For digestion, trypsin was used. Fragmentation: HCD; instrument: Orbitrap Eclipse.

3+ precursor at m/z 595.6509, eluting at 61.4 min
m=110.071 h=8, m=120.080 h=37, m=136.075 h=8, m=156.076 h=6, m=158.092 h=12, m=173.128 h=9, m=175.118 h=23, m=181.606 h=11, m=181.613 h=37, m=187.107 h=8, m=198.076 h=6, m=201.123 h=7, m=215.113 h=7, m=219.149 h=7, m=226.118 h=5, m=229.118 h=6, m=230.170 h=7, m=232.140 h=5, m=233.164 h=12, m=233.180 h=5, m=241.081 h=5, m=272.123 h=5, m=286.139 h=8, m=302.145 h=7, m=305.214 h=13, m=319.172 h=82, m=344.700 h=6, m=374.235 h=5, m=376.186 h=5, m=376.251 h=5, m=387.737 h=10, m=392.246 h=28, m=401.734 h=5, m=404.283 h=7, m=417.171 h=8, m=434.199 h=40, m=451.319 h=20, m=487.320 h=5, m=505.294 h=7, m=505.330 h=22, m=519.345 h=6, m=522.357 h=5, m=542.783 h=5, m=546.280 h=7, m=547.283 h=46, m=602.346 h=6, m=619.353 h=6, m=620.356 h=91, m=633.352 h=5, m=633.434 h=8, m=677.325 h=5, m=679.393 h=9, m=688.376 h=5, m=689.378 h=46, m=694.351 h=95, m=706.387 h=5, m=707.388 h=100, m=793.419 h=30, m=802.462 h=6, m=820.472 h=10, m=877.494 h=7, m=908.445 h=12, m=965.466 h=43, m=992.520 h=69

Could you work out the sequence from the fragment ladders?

The precursor is at m/z 595.6509, its charge is 3+, and its neutral mass is 1783.931 Da.

The y series goes from the C-terminus, and its starting value is water plus a proton (19.018):
y1 175.118: +156.100 = R
y2 232.140: +57.022 = G
y3 319.172: +87.032 = S
y4 434.199: +115.027 = D
y5 547.283: +113.084 = L/I
y6 694.351: +147.068 = F
y7 793.419: +99.068 = V
y8 908.445: +115.026 = D
y9 965.466: +57.021 = G
Gap from the last y ion to MH+: 819.47 = a gap of unknown composition

Stepping through the b ions from the N-terminus, beginning from a proton (1.007):
b1 392.246: +391.239 = S with the terminal +304.21
b2 505.330: +113.084 = L/I
b3 620.356: +115.026 = D
b4 707.388: +87.032 = S
b5 820.472: +113.084 = L/I
b6 877.494: +57.022 = G
b7 992.520: +115.026 = D

Sequence matched: [+304.2071]-SLDSLGDVFLDSGR (theoretical mass 1783.928 Da). These steps cannot tell L from I.

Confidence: almost certain
Annotated peaks: {"120.08": "imm. F", "158.09": "y1-NH3+", "173.13": "internal SL-CO", "175.12": "y1+", "201.12": "internal SL", "215.11": "y2-NH3+", "229.12": "internal LD", "232.14": "y2+", "272.12": "internal GDV", "286.14": "internal LGD", "302.15": "y3-NH3+", "305.21": "cleaved tag", "319.17": "y3+", "376.19": "internal FLD", "392.25": "b1+", "417.17": "y4-NH3+", "434.20": "y4+", "487.32": "b2-H2O+", "505.33": "b2+", "547.28": "y5+", "602.35": "b3-H2O+", "620.36": "b3+", "677.33": "y6-NH3+", "679.39": "a4+", "689.38": "b4-H2O+", "694.35": "y6+", "707.39": "b4+", "793.42": "y7+", "802.46": "b5-H2O+", "820.47": "b5+", "877.49": "b6+", "908.45": "y8+", "965.47": "y9+", "992.52": "b7+"}